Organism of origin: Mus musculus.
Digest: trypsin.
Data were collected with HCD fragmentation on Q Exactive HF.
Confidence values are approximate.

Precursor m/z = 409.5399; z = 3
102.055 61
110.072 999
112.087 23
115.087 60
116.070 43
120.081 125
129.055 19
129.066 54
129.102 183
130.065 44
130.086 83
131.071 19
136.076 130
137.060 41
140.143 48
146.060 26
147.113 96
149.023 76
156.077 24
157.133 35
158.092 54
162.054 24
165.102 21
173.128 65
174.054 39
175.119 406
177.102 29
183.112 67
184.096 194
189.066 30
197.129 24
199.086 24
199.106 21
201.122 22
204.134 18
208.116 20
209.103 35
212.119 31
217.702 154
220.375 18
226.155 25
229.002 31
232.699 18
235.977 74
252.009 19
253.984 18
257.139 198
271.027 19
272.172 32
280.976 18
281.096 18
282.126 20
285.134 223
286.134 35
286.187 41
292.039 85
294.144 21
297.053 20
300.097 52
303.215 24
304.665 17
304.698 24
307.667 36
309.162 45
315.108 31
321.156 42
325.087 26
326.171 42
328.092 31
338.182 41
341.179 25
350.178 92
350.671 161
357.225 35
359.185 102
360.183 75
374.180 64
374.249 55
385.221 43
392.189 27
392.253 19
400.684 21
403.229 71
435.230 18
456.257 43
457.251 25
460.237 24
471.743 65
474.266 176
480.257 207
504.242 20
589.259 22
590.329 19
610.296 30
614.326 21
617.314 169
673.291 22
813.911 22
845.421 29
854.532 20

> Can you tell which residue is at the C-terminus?
R, arginine.

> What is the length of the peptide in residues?
The peptide has 9 residues.

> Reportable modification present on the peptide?
The answer is yes: succinylation on K4.

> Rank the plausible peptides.
HFPK[+100.0160]HAAYR (confidence 99%)

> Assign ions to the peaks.
110.072 -> immonium H, 112.087 -> immonium R-17, 120.081 -> immonium F, 136.076 -> immonium Y, 158.092 -> y1-17, 175.119 -> y1, 209.103 -> internal-HA, 257.139 -> a2, 285.134 -> b2, 309.162 -> y5^2+, 321.156 -> y2-17, 326.171 -> internal-PK[+100.0160], 338.182 -> y2, 374.180 -> b5^2+, 392.189 -> y3-17, 471.743 -> y7^2+, 480.257 -> y4, 610.296 -> b4, 617.314 -> y5, 845.421 -> y6

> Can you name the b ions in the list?
b2, b4 and b5.